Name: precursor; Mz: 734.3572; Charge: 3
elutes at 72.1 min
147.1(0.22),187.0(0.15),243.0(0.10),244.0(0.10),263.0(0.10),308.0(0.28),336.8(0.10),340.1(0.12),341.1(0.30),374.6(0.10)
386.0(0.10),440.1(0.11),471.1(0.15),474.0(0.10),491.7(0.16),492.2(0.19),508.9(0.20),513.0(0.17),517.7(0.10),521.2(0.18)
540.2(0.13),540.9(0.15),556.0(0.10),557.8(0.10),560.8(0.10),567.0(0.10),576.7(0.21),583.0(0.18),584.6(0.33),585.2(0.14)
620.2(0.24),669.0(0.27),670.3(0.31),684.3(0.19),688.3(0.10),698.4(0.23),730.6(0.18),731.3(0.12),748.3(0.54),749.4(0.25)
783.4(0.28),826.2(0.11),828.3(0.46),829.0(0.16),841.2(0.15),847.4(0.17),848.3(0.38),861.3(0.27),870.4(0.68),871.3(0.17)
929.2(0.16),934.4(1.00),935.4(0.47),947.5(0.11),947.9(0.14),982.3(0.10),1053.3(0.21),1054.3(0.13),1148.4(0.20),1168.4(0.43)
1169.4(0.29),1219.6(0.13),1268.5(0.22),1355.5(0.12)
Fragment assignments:
147.1  y1 +K
492.2  y4 +M[+15.9949]VV
620.2  y5 +Q
748.3  y6 +Q
374.6  y6²⁺
847.4  y7 +V
934.4  y8 +S
1148.4  y10 +DV
1219.6  y11 +A
947.9  y17²⁺
308.0  b3 +SGY
471.1  b4 +Y
828.3  b7 +DKN
982.3  b9 +PG
491.7  b9²⁺
1053.3  b10 +A
1168.4  b11 +D
584.6  b11²⁺
731.3  y6-NH3
749.4  y6+i
935.4  y8+i
1054.3  b10+i
1169.4  b11+i
Proposed peptides:
#1 SGYYDKNPGADVSVQQM[+15.9949]VVK [0.99]
Theoretical neutral mass: 2200.0470 Da; Intensity explained: 47%; Cleavages seen: 12 of 19; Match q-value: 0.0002; Protein match: sn-glycerol-3-phosphate-binding periplasmic protein UgpB (ugpB, Q0K995); Protein positions: 361-380; Taxon: Cupriavidus necator; Residues the ladder does not order: S1-Y3, D5-N7, P8-G9, M17-V19

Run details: In terms of species, the sample is from Cupriavidus necator H16. The protease here was trypsin. Tandem mass spectra were obtained on Orbitrap Fusion Lumos. Fragments were measured at unit resolution, so match them within 0.5 m/z.